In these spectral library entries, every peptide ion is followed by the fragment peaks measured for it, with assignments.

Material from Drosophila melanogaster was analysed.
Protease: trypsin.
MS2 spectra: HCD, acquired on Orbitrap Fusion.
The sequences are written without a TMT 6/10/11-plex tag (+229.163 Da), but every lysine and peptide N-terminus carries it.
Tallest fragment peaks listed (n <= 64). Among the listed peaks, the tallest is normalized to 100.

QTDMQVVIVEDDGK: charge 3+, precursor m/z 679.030
- m/z:171.149 | abundance:1 | id:int(VV-CO)
- m/z:185.165 | abundance:10 | id:int(VI-CO)
- m/z:199.144 | abundance:1 | id:int(VV)
- m/z:201.123 | abundance:4 | id:int(VE-CO)
- m/z:213.160 | abundance:6 | id:int(VI)
- m/z:227.066 | abundance:1
- m/z:229.118 | abundance:4 | id:int(VE)
- m/z:229.167 | abundance:2
- m/z:230.170 | abundance:17 | id:cleaved tag
- m/z:260.106 | abundance:4 | id:int(MQ)
- m/z:278.650 | abundance:1
- m/z:287.655 | abundance:3
- m/z:306.171 | abundance:2
- m/z:313.243 | abundance:1
- m/z:342.093 | abundance:1
- m/z:342.250 | abundance:2
- m/z:344.145 | abundance:1 | id:int(VED)
- m/z:344.170 | abundance:2
- m/z:352.684 | abundance:1
- m/z:353.175 | abundance:10
- m/z:358.228 | abundance:6 | id:b1
- m/z:361.688 | abundance:6
- m/z:376.275 | abundance:10 | id:y1
- m/z:408.199 | abundance:2
- m/z:417.205 | abundance:15
- m/z:432.293 | abundance:1
- m/z:433.297 | abundance:56 | id:y2
- m/z:443.298 | abundance:1
- m/z:459.276 | abundance:4 | id:b2
- m/z:466.739 | abundance:15
- m/z:516.273 | abundance:2
- m/z:530.313 | abundance:2 | id:y3-H2O
- m/z:548.324 | abundance:28 | id:y3
- m/z:558.308 | abundance:1
- m/z:573.300 | abundance:2
- m/z:574.303 | abundance:54 | id:b3
- m/z:645.341 | abundance:2 | id:y4-H2O
- m/z:663.351 | abundance:37 | id:y4
- m/z:677.349 | abundance:1 | id:a4
- m/z:705.344 | abundance:28 | id:b4
- m/z:722.371 | abundance:6
- m/z:774.384 | abundance:9 | id:y5-H2O
- m/z:791.392 | abundance:1
- m/z:792.394 | abundance:38 | id:y5
- m/z:805.408 | abundance:9 | id:a5
- m/z:832.401 | abundance:3
- m/z:833.403 | abundance:100 | id:b5
- m/z:873.452 | abundance:2 | id:y6-H2O
- m/z:891.463 | abundance:27 | id:y6
- m/z:904.477 | abundance:6 | id:a6
- m/z:915.444 | abundance:1 | id:b6-NH3
- m/z:931.469 | abundance:1
- m/z:932.471 | abundance:55 | id:b6
- m/z:986.536 | abundance:2 | id:y7-H2O
- m/z:1003.545 | abundance:2 | id:a7
- m/z:1004.547 | abundance:13 | id:y7
- m/z:1031.540 | abundance:26 | id:b7
- m/z:1103.615 | abundance:3 | id:y8
- m/z:1144.624 | abundance:3 | id:b8
Reliability: 99%

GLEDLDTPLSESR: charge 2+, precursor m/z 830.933
- m/z:158.092 | abundance:8 | id:y1-NH3
- m/z:175.119 | abundance:22 | id:y1
- m/z:183.149 | abundance:6 | id:int(PL-CO)
- m/z:186.153 | abundance:3
- m/z:188.159 | abundance:4
- m/z:211.144 | abundance:6 | id:int(PL)
- m/z:217.082 | abundance:5 | id:int(DT)
- m/z:230.170 | abundance:34 | id:cleaved tag
- m/z:245.124 | abundance:13 | id:y2-NH3
- m/z:259.196 | abundance:7 | id:a1
- m/z:262.150 | abundance:54 | id:y2
- m/z:280.165 | abundance:6 | id:int(PLS-H2O)
- m/z:287.191 | abundance:25 | id:b1
- m/z:298.176 | abundance:6 | id:int(PLS)
- m/z:358.228 | abundance:3
- m/z:372.280 | abundance:18 | id:a2
- m/z:391.193 | abundance:4 | id:y3
- m/z:399.223 | abundance:3 | id:int(TPLS)
- m/z:400.275 | abundance:18 | id:b2
- m/z:409.207 | abundance:3
- m/z:427.218 | abundance:5 | id:int(LDTP)
- m/z:461.198 | abundance:6 | id:y4-NH3
- m/z:478.225 | abundance:8 | id:y4
- m/z:487.255 | abundance:3
- m/z:501.323 | abundance:8 | id:a3
- m/z:529.318 | abundance:21 | id:b3
- m/z:547.328 | abundance:3
- m/z:572.360 | abundance:5
- m/z:628.330 | abundance:3
- m/z:644.345 | abundance:82 | id:b4
- m/z:671.335 | abundance:10 | id:y6-NH3
- m/z:688.362 | abundance:25 | id:y6
- m/z:727.373 | abundance:3
- m/z:729.434 | abundance:3 | id:a5
- m/z:745.384 | abundance:38
- m/z:757.429 | abundance:14 | id:b5
- m/z:771.399 | abundance:10 | id:y7-H2O
- m/z:772.385 | abundance:4 | id:y7-NH3
- m/z:774.461 | abundance:4
- m/z:789.410 | abundance:100 | id:y7
- m/z:800.471 | abundance:4
- m/z:808.920 | abundance:8
- m/z:821.928 | abundance:13 | id:precursor-H2O++
- m/z:854.445 | abundance:3 | id:b6-H2O
- m/z:871.454 | abundance:3
- m/z:872.456 | abundance:91 | id:b6
- m/z:904.437 | abundance:8 | id:y8
- m/z:929.477 | abundance:8
- m/z:945.509 | abundance:6 | id:a7
- m/z:955.493 | abundance:13 | id:b7-H2O
- m/z:973.503 | abundance:35 | id:b7
- m/z:999.510 | abundance:3 | id:y9-H2O
- m/z:1017.521 | abundance:32 | id:y9
- m/z:1132.547 | abundance:9 | id:y10
- m/z:1183.640 | abundance:4 | id:b9
- m/z:1261.591 | abundance:6 | id:y11
- m/z:1374.675 | abundance:3 | id:y12
- m/z:1431.697 | abundance:5
- m/z:1485.713 | abundance:4
- m/z:1486.714 | abundance:4
- m/z:1488.720 | abundance:3
- m/z:1502.733 | abundance:6
- m/z:1503.733 | abundance:14
- m/z:1505.740 | abundance:14
Reliability: 99%